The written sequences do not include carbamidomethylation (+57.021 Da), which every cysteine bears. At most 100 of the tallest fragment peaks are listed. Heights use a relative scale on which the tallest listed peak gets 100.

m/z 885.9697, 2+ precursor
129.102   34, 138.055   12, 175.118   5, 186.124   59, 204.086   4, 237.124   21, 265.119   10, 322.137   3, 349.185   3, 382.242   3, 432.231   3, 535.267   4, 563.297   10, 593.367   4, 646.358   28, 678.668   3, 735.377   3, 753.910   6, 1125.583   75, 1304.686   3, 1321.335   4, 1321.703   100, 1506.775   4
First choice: TYGKPVPGHVTVSICR, 90%
Modified residues: only the fixed ones | Molecular formula: C78H127N23O22S | Mass error: +0.1 ppm | Explained intensity: 84% | Bonds covered: 7 of 15 | Precursor neutral mass: 1769.925 Da | Termini: one end was not made by the enzyme
Explained peaks: 175.12 [y(1)] | 535.27 [y(4)] | 735.38 [y(6)] | 1125.58 [y(10)] | 563.30 [y(10)²⁺] | 1321.70 [y(12)] | 753.91 [y(14)²⁺] | 265.12 [b(2)] | 322.14 [b(3)] | 646.36 [b(6)] | 1304.69 [y(12)-NH3] | 432.23 [b(4)-H2O] | 237.12 [a(2)] | 186.12 [internal GK] | 349.19 [internal YGK] | 382.24 [internal GKPV]

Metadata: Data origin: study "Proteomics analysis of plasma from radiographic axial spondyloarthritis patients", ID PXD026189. The sample analysed here came from Homo sapiens. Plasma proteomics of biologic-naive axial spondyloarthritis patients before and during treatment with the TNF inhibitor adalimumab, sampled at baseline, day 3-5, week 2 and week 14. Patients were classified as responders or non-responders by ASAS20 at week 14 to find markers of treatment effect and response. The sample: material: depleted plasma; treatment: adalimumab; clinical group: axial spondyloarthritis, non-responder. The digesting enzyme was trypsin. Instrument of acquisition: Q Exactive HF.